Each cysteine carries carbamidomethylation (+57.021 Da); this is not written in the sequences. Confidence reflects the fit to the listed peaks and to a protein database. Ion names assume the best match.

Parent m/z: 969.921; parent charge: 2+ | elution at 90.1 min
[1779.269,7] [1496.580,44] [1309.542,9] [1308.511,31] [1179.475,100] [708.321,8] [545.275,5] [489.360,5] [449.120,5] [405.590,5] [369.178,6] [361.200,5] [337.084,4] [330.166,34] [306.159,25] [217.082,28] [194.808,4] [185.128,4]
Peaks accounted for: 306.16 y2 +MR, 1179.48 y10, 1308.51 y11 +E, 1496.58 y13 +GM, 217.08 b2 +SE, 330.17 b3 +L
Call: SELLGMEPSGECEVDMR - 90%
PTMs: only the fixed ones
Chemical formula: C77H127N21O31S3
Explained intensity: 80%
Cleavages seen: 6 of 16
From protein: Vesicle transport protein USE1 (Use1, Q9CQ56)
Protein positions: 134-150
Taxon: Mus musculus
Measured neutral mass: 1937.827 Da

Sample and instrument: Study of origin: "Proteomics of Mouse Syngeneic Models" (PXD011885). Sample from Mus musculus. Experimental condition: strain: EMT6; tumor type: breast cancer; extract: membrane-enriched fraction. Protease used: trypsin. Note that the data were acquired on Q Exactive with HCD fragmentation.